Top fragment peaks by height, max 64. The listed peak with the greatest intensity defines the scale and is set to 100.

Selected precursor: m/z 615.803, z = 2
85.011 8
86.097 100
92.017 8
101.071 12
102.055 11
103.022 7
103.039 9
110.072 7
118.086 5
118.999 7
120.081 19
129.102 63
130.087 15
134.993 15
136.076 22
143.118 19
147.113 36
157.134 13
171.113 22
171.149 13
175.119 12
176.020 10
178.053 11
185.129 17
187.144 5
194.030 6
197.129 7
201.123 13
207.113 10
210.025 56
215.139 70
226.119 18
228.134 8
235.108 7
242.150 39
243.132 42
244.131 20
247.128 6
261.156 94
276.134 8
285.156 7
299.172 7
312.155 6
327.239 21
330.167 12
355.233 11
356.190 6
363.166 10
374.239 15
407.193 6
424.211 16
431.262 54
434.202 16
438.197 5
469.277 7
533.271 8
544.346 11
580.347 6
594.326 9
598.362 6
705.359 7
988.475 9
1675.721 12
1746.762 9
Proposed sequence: no reliable match
Precursor neutral mass: 1229.591 Da

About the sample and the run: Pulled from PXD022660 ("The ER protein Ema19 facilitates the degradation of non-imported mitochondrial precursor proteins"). Species in the dataset: Chlamydomonas reinhardtii and Saccharomyces cerevisiae. The study asks how the ER membrane protein Ema19 affects the fate of mitochondrial precursor proteins that fail to be imported in yeast. Experimental condition: material: cell lysate; medium: full medium with 2% glucose; extract: GFP-Trap co-immunoprecipitation, on-bead tryptic digest. Enzyme: trypsin. What were the spectra measured on? Q Exactive HF. Note that fragments of known charge are reported as if singly charged.